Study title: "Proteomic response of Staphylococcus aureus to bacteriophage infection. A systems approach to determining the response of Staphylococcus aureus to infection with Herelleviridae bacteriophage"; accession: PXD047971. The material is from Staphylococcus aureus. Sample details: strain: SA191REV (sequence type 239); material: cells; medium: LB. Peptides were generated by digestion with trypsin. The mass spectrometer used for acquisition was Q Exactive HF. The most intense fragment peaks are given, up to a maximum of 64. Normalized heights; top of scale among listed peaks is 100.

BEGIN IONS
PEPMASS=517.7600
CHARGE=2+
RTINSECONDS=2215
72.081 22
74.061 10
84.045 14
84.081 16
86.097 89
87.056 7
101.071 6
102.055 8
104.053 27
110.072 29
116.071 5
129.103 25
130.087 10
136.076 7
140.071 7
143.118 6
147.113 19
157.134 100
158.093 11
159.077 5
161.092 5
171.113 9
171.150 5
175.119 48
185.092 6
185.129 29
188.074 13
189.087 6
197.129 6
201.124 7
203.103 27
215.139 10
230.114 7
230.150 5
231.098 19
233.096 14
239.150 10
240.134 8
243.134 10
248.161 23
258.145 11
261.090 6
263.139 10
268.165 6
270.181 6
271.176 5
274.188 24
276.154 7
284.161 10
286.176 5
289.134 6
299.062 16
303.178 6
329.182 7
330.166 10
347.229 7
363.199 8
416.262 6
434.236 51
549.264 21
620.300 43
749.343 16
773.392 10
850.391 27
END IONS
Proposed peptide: AITEADASTR
Confidence: very strong
Modifications: none
Calculated monoisotopic mass: 1033.5040 Da
Matched intensity: 56%
Bond coverage: 7 of 9
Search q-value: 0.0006
Peptide ends: one end was not made by the enzyme
Annotation:
immonium T	74.061
immonium E-H2O	84.045
immonium L/I	86.097
immonium E	102.055
a2	157.134
y1-NH3	158.093
int(AS)	159.077
int(ST-CO)	161.092
y1	175.119
b2	185.129
int(ST)	189.087
int(IT-H2O)	197.129
int(TE-CO)	203.103
int(IT)	215.139
int(TE)	231.098
b3-H2O	268.165
b3	286.176
y3	363.199
y4	434.236
y5	549.264
y6	620.300
y7	749.343
y8	850.391